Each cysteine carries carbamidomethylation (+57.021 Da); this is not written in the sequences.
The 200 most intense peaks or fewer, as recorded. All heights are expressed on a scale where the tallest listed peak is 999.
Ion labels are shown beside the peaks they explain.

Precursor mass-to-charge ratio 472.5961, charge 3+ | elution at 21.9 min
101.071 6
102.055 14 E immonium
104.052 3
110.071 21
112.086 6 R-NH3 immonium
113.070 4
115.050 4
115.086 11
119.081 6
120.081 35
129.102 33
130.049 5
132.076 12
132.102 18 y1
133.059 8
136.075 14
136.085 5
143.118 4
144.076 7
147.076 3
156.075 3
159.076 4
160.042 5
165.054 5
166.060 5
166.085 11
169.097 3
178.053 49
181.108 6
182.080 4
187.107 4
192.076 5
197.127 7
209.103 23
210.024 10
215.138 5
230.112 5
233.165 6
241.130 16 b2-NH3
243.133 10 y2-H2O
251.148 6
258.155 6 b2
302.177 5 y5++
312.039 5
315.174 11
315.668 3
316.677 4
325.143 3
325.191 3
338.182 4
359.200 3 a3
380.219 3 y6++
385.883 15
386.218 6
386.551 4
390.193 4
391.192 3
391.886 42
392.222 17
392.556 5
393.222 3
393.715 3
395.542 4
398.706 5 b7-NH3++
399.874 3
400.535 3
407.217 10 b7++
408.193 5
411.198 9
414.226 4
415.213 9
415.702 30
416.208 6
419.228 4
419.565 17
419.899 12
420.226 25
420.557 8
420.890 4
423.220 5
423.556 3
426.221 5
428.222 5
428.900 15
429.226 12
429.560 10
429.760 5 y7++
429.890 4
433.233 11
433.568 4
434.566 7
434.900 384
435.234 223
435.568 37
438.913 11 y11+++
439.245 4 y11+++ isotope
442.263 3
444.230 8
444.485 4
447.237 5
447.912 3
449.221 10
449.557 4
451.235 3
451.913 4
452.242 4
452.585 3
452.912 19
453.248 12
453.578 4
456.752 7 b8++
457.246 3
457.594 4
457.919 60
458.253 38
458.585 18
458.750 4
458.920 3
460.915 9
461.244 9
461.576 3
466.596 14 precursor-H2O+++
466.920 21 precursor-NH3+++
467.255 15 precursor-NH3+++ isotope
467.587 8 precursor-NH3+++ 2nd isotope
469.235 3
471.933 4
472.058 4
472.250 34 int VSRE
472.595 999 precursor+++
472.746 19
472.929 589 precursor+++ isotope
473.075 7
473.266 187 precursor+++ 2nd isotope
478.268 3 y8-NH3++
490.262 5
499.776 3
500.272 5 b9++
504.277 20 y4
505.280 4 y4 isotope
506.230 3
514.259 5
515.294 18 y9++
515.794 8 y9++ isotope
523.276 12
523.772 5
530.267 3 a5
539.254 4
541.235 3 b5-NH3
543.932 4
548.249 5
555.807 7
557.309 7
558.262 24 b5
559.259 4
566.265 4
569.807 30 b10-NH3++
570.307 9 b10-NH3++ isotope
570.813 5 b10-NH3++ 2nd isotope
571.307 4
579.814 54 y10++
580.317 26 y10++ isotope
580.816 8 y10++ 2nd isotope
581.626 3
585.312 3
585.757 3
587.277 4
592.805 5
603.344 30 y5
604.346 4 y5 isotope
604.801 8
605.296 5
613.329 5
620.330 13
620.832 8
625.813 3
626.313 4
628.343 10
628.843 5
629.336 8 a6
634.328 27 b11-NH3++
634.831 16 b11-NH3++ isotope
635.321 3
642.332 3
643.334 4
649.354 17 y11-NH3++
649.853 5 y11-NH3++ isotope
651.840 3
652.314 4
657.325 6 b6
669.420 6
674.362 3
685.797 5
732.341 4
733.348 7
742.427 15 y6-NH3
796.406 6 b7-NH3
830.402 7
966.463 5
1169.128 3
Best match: TREGNVRVSREL
Conf.: 99%
Modifications: none
Chemical formula: C57H102N22O20
Precursor mass error: +1.7 ppm
Bonds covered: 9 of 11
Residues whose order the peaks leave open: G4-N5, R10-E11

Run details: The sample was sourced from Homo sapiens. Conditions of this sample: material: prefrontal cortex, sarkosyl-insoluble filament extract; clinical group: FTLD-TDP type C; extract: sarkosyl-insoluble, chymotrypsin digest; fraction: 1. Protein cleavage by chymotrypsin. For these measurements the instrument was Q Exactive Plus and fragmentation was done by HCD.